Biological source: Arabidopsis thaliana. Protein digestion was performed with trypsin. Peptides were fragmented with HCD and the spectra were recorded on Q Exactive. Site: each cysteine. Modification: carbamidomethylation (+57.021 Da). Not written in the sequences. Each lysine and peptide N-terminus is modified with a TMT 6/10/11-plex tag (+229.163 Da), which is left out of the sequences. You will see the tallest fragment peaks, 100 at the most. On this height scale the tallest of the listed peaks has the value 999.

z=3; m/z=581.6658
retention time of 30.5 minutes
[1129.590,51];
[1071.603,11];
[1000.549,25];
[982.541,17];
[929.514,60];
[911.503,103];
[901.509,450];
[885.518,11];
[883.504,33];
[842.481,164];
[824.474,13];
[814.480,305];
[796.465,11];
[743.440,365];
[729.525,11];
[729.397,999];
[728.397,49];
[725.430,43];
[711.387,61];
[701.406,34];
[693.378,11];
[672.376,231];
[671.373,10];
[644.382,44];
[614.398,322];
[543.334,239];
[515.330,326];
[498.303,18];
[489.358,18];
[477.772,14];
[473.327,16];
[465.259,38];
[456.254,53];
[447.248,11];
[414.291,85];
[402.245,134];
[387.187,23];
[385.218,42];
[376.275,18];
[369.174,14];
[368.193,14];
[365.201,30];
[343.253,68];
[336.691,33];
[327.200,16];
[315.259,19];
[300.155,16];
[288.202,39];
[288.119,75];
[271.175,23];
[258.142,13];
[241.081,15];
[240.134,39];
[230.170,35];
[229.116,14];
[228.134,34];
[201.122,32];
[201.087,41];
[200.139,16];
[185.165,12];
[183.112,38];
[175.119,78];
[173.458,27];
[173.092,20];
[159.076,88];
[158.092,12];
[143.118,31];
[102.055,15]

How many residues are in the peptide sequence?
A total of 14 residues.

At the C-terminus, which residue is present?
Arginine, i.e. R.

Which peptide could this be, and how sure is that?
1. LAEEGISAEVINLR | 99%

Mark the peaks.
102.055 is immonium E; 158.092 is y1-NH3; 159.076 is internal SA; 173.092 is internal AE-CO; 175.119 is y1; 183.112 is internal IS-H2O; 200.139 is internal IN-CO; 201.087 is internal AE; 201.122 is internal IS; 228.134 is internal IN; 229.116 is internal EV; 230.170 is whole tag; 240.134 is internal GIS-H2O; 258.142 is internal GIS; 271.175 is y2-NH3; 288.119 is internal SAE; 288.202 is y2; 300.155 is internal EGI; 315.259 is a1; 327.200 is internal VIN; 343.253 is b1; 385.218 is y3-NH3; 387.187 is internal EGIS; 402.245 is y3; 414.291 is b2; 498.303 is y4-NH3; 515.330 is y4; 543.334 is b3; 614.398 is y5; 644.382 is a4; 672.376 is b4; 701.406 is a5; 711.387 is b5-H2O; 725.430 is y6-H2O; 729.397 is b5; 743.440 is y6; 796.465 is y7-H2O; 814.480 is y7; 824.474 is b6-H2O; 842.481 is b6; 883.504 is y8-H2O; 901.509 is y8; 911.503 is b7-H2O; 929.514 is b7; 982.541 is b8-H2O; 1000.549 is b8; 1129.590 is b9

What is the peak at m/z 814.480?
That's y7 at m/z 814.480, in other words the last 7 residues (AEVINLR), charge 1+.

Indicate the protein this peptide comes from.
Pyruvate dehydrogenase E1 component subunit beta-1, mitochondrial (PDH2, Q38799), residues 259 to 272; the same sequence is also encoded elsewhere (other genes: 1).